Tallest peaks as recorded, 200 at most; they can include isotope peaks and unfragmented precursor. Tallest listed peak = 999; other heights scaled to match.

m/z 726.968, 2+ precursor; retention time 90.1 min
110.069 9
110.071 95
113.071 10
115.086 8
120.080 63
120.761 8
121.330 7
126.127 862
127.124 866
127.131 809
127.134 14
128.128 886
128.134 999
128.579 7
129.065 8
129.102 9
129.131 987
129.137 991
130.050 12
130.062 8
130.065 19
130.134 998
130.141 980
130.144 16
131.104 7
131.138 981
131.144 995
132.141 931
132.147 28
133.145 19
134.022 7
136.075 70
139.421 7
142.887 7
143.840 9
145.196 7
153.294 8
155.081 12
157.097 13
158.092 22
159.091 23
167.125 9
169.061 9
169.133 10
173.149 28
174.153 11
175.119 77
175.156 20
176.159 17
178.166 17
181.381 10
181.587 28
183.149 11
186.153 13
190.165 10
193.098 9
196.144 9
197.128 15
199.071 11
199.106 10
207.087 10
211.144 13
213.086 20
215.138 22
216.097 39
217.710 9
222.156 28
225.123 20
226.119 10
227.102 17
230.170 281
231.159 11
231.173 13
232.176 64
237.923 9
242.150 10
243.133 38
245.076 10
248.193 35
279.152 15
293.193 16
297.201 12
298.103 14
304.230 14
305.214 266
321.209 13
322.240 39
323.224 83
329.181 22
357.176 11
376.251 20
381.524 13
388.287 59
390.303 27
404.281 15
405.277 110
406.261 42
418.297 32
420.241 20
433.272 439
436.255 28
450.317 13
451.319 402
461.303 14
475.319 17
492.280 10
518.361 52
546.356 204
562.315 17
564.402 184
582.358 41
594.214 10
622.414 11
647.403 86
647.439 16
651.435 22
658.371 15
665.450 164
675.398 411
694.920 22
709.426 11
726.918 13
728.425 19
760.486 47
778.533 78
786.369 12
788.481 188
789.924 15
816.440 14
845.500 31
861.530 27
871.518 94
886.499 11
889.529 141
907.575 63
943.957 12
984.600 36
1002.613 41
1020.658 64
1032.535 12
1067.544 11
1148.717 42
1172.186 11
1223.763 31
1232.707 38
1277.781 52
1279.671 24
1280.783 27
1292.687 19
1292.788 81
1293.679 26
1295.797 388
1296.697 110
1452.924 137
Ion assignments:
reporter ion	126.127
reporter ion	127.124
reporter ion	127.131
reporter ion	127.134
reporter ion	128.128
reporter ion	128.134
reporter ion	129.131
reporter ion	129.137
reporter ion	130.134
reporter ion	130.141
reporter ion	130.144
reporter ion	131.138
reporter ion	131.144
reporter ion	132.141
reporter ion	132.147
reporter ion	133.145
internal LT-18	197.128
internal LT	215.138
internal LE-18	225.123
internal LE	243.133
whole tag	305.214
a1	405.277
b1	433.272
y1	451.319
a2	518.361
b2	546.356
y2	564.402
a3	647.403
y3-18	647.439
b3-17	658.371
y3	665.450
b3	675.398
a4	760.486
y4	778.533
b4	788.481
a5	861.530
b5-18	871.518
b5	889.529
y5	907.575
b6-18	984.600
b6	1002.613
y6	1020.658
p	1452.924
Ranked matches:
1. (tmtpro)-QLELTLK(tmtpro) [0.99]
Theoretical neutral mass: 1451.9209 Da | Bond coverage: 6 of 6 | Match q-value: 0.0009 | Order not fixed by the main ion series: none

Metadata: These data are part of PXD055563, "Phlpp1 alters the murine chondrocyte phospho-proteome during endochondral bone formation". Source organism: Mus musculus. The sample: material: chondrocytes; extract: total protein (unenriched); fraction: 12. Digestion of the proteins employed trypsin. Analysis was carried out on Orbitrap Fusion Lumos.